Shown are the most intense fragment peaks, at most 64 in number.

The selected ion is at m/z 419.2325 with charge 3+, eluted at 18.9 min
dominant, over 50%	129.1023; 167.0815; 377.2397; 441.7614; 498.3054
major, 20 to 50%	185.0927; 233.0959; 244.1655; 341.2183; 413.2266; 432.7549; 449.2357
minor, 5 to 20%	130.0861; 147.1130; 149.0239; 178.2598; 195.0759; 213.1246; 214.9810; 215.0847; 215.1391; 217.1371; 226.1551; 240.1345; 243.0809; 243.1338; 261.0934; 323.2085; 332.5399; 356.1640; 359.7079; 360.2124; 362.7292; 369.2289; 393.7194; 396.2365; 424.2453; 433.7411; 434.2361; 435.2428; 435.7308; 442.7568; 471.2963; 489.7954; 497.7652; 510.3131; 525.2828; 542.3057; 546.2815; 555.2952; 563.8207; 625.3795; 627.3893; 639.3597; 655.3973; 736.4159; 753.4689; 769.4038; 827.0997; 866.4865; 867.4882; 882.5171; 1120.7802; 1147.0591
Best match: EMIEKRQPPK, probability 0.99
PTMs: none | Molecular formula: C54H94N16O16S | Theoretical neutral mass: 1254.6754 Da | Mass error: +0.2 ppm | Share of listed intensity explained: 63% | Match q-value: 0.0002 | Protein match: WD repeat-containing protein 76 (WDR76, Q9H967) | Position in protein: 191-200 | Neutral mass: 1254.676 Da
Peak identities:
y1 147.1130
y2 244.1655
y3 341.2183
y5 625.3795
y6 753.4689
y6^2 377.2397
y7 882.5171
y7^2 441.7614
y8^2 498.3054
y8^3 332.5399
y9^2 563.8207
b2 261.0934
b9^2 555.2952
y1-H2O 129.1023
y1-NH3 130.0861
y2-H2O 226.1551
y3-H2O 323.2085
y7-H2O^2 432.7549
y8-NH3^2 489.7954
b2-H2O 243.0809
b3-H2O 356.1640
b6-H2O 769.4038
b7-H2O^2 449.2357
b8-H2O^2 497.7652
b9-H2O^2 546.2815
a2 233.0959
precursor-H2O^3 413.2266
int. IE-CO 215.1391
int. IE 243.1338
int. KRQP 510.3131
int. EKRQ 542.3057

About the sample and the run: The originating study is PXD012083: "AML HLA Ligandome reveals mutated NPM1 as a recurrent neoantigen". The sample under study is from Homo sapiens. Recorded for this sample: clinical group: acute myeloid leukemia; extract: HLA-bound peptides (immunoprecipitation). No protease digestion was performed before the peptides were measured. Frag. method: HCD.